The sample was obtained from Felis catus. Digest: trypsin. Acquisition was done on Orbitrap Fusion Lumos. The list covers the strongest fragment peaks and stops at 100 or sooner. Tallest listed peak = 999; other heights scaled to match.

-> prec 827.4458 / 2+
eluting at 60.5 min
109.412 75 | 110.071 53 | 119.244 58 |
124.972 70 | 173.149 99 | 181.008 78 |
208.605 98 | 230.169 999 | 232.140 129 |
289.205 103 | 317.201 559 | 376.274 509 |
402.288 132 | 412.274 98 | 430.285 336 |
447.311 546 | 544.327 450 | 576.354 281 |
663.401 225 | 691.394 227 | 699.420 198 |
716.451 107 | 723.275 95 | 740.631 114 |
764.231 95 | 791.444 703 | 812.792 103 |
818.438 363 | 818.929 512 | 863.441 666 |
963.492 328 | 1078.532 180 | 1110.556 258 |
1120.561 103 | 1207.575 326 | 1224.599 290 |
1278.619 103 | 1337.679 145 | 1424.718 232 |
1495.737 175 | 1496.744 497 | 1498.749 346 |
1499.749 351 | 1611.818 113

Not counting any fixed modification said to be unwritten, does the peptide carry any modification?
Yes (a TMT 6/10/11-plex tag on the N-terminus and a TMT 6/10/11-plex tag on K11).

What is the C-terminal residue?
Lysine (K).

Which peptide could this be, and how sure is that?
(+229.16)-SINFGDSQEAK(+229.16)
Confidence in the match: confident, 99%
Also possible: none found

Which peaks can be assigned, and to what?
230.169 intact tag, 791.444 y5, 863.441 b6, 317.201 b1, 447.311 y2, 818.929 precursor-NH3²⁺, 376.274 y1, 544.327 b3, 818.438 precursor-H2O²⁺, 430.285 b2, 963.492 y7, 1207.575 b9, 1224.599 y9, 576.354 y3, 1110.556 y8, 691.394 b4, 663.401 a4, 1078.532 b8, 1337.679 y10, 402.288 a2, 1278.619 b10, 289.205 a1, 412.274 b2-H2O

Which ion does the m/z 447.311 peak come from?
The identity of the m/z 447.311 peak is y2: the last 2 residues (AK), charge 1+.